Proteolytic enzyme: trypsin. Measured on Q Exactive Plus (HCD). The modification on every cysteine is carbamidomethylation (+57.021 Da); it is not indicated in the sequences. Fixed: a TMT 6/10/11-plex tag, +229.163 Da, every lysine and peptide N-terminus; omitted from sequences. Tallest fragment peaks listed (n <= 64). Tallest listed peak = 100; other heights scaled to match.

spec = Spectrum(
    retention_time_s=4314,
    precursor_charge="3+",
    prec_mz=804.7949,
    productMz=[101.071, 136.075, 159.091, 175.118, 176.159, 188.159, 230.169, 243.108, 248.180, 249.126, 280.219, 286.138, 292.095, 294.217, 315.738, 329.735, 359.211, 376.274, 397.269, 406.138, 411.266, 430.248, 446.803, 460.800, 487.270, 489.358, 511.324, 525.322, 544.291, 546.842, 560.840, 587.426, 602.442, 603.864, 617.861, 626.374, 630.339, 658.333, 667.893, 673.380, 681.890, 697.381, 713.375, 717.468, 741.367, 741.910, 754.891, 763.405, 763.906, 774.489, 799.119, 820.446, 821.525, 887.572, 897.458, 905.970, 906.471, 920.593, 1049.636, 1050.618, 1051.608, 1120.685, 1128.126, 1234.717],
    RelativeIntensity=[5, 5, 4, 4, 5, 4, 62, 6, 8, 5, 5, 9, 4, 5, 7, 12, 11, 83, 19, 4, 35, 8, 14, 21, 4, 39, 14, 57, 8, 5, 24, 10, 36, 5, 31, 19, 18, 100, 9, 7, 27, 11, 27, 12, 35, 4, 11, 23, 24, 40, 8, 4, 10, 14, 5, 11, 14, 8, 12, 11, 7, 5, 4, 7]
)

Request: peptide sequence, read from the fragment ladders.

The uncharged mass of the precursor at m/z 804.7949 (3+) is 2411.363 Da.

Start at 19.018 (water plus a proton) and follow the y series from the C-terminus:
y1 376.274: +357.256 = K(+229.16)
y2 489.358: +113.084 = L/I
y3 602.442: +113.084 = L/I
y4 717.468: +115.026 = D
y5 774.489: +57.021 = G
y6 887.572: +113.083 = L/I
Difference between MH+ and the last y ion: 1524.80 = an unassigned stretch

b fragments, read from the N-terminus, starting with one proton (1.007):
b1 587.426: +586.419 = K(+229.16) with the terminal +229.16
b3 821.525: +234.099 = possibly A + Y, or F + S, or H + P
b4 920.593: +99.068 = V
b5 1049.636: +129.043 = E
b7 1234.717: +185.081 = possibly A + N, or G + Q

b 1234.717 plus y 887.572 differs from the neutral mass plus two protons by 291.09 = possibly C(+57.02) + M

Reading, N- to C-terminus: K(234.099 Da)VE(185.081 Da)(291.09 Da)LGDLLK (unresolved stretches are given as masses). Each L may be isoleucine.

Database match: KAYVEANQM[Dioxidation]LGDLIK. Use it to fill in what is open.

234.099: AY, 234.100 by calculation
185.081: AN, 185.080 by calculation
291.09: QM[Dioxidation], 291.089 by calculation
Its calculated mass is 2411.370 Da, and the precursor gives 2411.363.

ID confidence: 0.90
Interpreted peaks: 376.27: y1; 230.17: cleaved tag; 525.32: b5^2; 774.49: y5; 489.36: y2; 602.44: y3; 411.27: b3^2; 617.86: b7^2; 681.89: b8^2; 763.91: b9^2 isotope; 560.84: b6^2; 763.41: b9^2; 460.80: b4^2; 887.57: y6; 906.47: b12^2 isotope; 329.74: b2^2; 717.47: y4; 1049.64: b5; 905.97: b12^2; 754.89: b9-NH3^2; 587.43: b1; 821.53: b3; 286.14: internal LGD; 799.12: precursor-NH3^3; 920.59: b4; 1234.72: b7; 673.38: b8-NH3^2; 243.11: internal NQ; 101.07: Imm-Q; 136.08: Imm-Y; 897.46: b12-NH3^2; 294.22: b1^2; 292.10: internal QM[Dioxidation]; 406.14: internal NQM[Dioxidation]